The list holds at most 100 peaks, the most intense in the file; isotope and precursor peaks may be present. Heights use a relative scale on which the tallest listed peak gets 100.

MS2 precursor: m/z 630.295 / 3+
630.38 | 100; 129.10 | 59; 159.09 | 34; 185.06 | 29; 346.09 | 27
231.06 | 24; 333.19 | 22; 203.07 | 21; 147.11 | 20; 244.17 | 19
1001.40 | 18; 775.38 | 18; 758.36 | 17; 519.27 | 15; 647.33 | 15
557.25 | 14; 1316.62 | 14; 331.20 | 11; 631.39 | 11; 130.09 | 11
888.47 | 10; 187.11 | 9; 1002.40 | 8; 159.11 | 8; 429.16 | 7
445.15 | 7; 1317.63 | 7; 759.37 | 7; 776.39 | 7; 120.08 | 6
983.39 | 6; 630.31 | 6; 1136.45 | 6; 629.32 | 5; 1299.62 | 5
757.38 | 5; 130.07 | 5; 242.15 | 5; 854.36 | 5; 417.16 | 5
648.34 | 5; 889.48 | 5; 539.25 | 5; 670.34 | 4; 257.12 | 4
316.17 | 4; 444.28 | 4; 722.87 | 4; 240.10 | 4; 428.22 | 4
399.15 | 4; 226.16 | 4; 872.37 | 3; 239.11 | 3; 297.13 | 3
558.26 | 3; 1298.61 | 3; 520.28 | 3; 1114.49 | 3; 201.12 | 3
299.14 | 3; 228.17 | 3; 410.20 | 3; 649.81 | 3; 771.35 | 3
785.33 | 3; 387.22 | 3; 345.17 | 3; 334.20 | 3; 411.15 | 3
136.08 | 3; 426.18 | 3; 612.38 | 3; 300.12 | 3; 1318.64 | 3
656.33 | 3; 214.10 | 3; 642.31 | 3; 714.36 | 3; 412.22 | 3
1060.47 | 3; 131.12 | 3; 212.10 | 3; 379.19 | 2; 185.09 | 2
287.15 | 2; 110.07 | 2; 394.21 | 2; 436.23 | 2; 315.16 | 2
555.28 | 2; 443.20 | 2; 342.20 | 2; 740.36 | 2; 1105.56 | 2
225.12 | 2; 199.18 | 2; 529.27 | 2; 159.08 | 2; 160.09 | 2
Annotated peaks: y1 +K 147.11, y2 +W 333.19, y3 +W 519.27, y4 +Q 647.33, y5 +Q 775.38, y6 +L 888.47, y10 1316.62, y11(2+) +K 722.87, b2 +DD 231.06, b3 +D 346.09, b4 +V 445.15, b7 +KPD 785.33, b8 +S 872.37, b9 +E 1001.40, b10 +L 1114.49, y1-18 129.10, y1-17 130.09, y2-17 316.17, y4-18 629.32, y5-17 758.36, y6-17(2+) 436.23, y10-18 1298.61, y10-18(2+) 649.81, y11-17(2+) 714.36, b8-18 854.36, b9-18 983.39, a2 203.07, a4 417.16, int(KP) 226.16, int(VK) 228.17, int(LQ) 242.15, int(QQ) 257.12, int(PDS) 300.12, int(KPDS) 428.22, int(PDSE) 429.16, int(QQW) 443.20, imm W 159.09, imm W isotope 160.09, y2 isotope 334.20, y3 isotope 520.28, y4 isotope 648.34, y5-17 isotope 759.37, y5 isotope 776.39, y6 isotope 889.48, b9 isotope 1002.40, y10-18 isotope 1299.62, y10 isotope 1317.63, y10 2nd isotope 1318.64
Candidates, best first: {"DDDVKPDSELQQWWK": "confident"}
Explained intensity: 58% | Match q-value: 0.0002 | Observed mass: 1887.863 Da | Residues whose order the peaks leave open: P6-D7

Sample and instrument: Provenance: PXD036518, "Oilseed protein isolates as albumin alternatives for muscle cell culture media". Recorded for this sample: organism: Glycine max; material: soybean protein isolate; extract: alkaline extraction, acid precipitation, soluble at pH 7.2, ultrafiltration 3 kDa. The digesting enzyme was trypsin. Acquisition: HCD on Orbitrap Exploris 480.